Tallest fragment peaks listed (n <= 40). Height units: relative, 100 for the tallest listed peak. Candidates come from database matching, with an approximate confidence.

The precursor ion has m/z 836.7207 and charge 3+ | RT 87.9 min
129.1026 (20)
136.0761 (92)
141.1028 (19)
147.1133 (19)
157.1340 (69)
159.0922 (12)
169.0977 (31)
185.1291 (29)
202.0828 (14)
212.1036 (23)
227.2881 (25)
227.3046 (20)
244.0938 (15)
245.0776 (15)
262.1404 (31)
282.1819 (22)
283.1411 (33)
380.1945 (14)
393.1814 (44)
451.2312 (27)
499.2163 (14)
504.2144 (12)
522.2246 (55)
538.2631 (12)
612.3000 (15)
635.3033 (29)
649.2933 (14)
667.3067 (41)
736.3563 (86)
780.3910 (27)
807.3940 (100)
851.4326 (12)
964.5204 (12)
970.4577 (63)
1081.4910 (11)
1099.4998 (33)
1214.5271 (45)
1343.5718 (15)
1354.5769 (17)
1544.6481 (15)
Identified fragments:
- y1, 147.1133
- y2, 262.1404
- y3, 393.1814
- y4, 522.2246
- y5, 635.3033
- y6, 736.3563
- y7, 807.3940
- y8, 970.4577
- y9, 1099.4998
- y10, 1214.5271
- y11, 1343.5718
- y13, 1544.6481
- b2, 185.1291
- b3, 282.1819
- b9, 851.4326
- b10, 964.5204
- y1-H2O, 129.1026
- y4-H2O, 504.2144
- y9-H2O, 1081.4910
- a2, 157.1340
- internal PA-CO, 141.1028
- internal PA, 169.0977
- internal SN, 202.0828
- internal PN, 212.1036
- internal NE, 244.0938
- internal ED, 245.0776
- internal APN, 283.1411
- internal PAPN, 380.1945
- internal PAPNA, 451.2312
- internal PNASE, 499.2163
- internal PAPNAS, 538.2631
- internal PNASEL, 612.3000
- immonium Y, 136.0761
Best candidate: ALPAPNASELSNEDEYATLEMDK (99%)
Elemental formula: C106H166N26O42S
Calculated mass: 2507.1374 Da
Error: +1.2 ppm
Intensity explained: 87%
Bond coverage: 15 of 22
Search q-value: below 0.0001
Precursor neutral mass: 2507.140 Da
Residues the ladder does not order: A1-L2, A4-E9, S11-N12

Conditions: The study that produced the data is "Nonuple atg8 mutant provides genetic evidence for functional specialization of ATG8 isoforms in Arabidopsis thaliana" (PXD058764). The biological material was derived from Arabidopsis thaliana. Cleaved with trypsin. Which instrument and fragmentation? Orbitrap Exploris 480 and HCD.